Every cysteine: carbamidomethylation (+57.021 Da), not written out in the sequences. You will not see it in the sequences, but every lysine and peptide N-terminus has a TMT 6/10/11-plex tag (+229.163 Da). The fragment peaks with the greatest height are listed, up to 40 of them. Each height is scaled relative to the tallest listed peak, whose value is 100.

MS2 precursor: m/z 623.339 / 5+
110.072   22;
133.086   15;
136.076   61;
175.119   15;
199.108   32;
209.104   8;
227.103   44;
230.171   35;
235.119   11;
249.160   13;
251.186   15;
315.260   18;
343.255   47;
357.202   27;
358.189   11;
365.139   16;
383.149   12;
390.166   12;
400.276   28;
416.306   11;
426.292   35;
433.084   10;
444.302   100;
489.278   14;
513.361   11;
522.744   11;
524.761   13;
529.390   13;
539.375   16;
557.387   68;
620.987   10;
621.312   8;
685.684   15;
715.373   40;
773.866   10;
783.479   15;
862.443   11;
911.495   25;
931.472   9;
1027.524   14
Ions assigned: Imm-H (110.072); Imm-Y (136.076); y1 (175.119); internal PE-CO (199.108); internal HA (209.104); internal PE (227.103); cleaved tag (230.171); internal PH (235.119); a1 (315.260); b1 (343.255); y6++ (358.189); internal PEY (390.166); a2 (416.306); b2-H2O (426.292); b2 (444.302); y4 (489.278); a3 (529.390); b3-H2O (539.375); b3 (557.387); y6 (715.373); b5 (783.479); y8 (911.495); y18++ (1027.524)
Ranking:
1. LTLPEYLPPHAVIYIDVPVPEVQSR with a calcium ion in place of two protons (+37.947 Da); the site is not settled: 0.40
Neutral mass: 3111.659 Da

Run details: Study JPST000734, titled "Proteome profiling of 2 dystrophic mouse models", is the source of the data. Organism: Mus musculus. Sample details: strain: C57BL/6 background; material: tibialis anterior muscle; health: mixed: healthy and Duchenne muscular dystrophy models; time: 16 weeks of age; multiplexed genotypes: wild type, mdx, mdx52 (3 mice each); fraction: IEF fraction 59. Protein cleavage by trypsin. MS instrument: Q Exactive | fragmentation: HCD.